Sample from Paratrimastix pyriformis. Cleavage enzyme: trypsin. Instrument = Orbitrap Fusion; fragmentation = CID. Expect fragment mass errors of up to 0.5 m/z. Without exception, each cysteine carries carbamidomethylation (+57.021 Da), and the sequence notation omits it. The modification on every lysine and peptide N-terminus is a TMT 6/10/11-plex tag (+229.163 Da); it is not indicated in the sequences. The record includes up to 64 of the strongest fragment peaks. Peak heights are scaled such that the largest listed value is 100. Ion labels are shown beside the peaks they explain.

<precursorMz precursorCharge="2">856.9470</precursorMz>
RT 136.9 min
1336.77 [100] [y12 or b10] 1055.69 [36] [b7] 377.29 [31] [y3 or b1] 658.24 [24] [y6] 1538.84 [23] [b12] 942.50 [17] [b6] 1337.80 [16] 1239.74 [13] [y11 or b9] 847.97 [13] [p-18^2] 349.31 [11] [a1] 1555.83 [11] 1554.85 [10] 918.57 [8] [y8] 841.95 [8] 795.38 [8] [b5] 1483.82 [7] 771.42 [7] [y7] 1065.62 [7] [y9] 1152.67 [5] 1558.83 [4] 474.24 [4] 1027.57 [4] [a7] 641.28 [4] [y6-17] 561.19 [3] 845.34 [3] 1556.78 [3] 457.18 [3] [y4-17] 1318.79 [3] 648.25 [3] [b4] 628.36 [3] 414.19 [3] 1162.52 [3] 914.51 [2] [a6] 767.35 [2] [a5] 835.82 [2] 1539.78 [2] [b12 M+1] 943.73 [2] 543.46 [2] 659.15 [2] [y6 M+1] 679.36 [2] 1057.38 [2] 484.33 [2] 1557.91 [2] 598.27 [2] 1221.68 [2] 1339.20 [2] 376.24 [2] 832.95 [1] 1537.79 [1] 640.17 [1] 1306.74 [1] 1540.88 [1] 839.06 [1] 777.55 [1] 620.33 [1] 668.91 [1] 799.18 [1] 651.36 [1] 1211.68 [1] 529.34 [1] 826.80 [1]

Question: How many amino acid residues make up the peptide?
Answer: Residue count: 13.

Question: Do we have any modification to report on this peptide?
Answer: No modification to report.

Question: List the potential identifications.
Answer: FPSSFFLPSPSDR
Posterior probability: 0.99

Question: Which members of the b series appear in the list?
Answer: b4, b5, b6, b7 and b12.